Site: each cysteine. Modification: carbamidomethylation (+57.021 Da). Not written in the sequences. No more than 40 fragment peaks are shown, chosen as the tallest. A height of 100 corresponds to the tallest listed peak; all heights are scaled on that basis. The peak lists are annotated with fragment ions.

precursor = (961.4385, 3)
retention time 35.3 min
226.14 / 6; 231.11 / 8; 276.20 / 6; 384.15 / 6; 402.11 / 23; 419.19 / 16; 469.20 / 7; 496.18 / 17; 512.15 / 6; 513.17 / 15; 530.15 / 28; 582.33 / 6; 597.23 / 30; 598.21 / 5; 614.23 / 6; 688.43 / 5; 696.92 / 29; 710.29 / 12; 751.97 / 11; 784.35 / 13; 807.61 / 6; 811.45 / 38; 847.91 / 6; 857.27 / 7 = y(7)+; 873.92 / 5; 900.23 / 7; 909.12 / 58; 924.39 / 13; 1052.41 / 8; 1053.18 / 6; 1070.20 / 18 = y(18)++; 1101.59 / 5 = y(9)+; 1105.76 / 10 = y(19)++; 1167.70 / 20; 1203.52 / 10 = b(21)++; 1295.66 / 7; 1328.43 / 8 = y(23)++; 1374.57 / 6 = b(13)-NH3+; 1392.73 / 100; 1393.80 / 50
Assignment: INDNSEAPAHLQTDFQMLHQDESNK [90%]
Formula: C120H184N36O45S; Monoisotopic mass: 2881.2937 Da; Precursor mass error: -0.0 ppm; Explained intensity: 10%; Backbone bonds with an ion: 6 of 24; From protein: OTU domain-containing protein 3 (OTUD3, Q5T2D3); Species: Homo sapiens; Observed mass: 2881.294 Da; Residues whose order the peaks leave open: I1-N2, D3-E6, P8-Q16, M17-L18, H19-D21, E22-K25

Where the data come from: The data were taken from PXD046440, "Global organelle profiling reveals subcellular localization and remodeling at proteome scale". The study covers Homo sapiens and Human coronavirus OC43. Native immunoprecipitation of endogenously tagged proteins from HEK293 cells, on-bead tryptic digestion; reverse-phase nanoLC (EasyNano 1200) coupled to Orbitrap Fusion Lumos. Enzymatic digestion was performed using trypsin. Peptides were fragmented with HCD and the spectra were recorded on Orbitrap Fusion Lumos. Fragment m/z values are accurate only to about 0.5.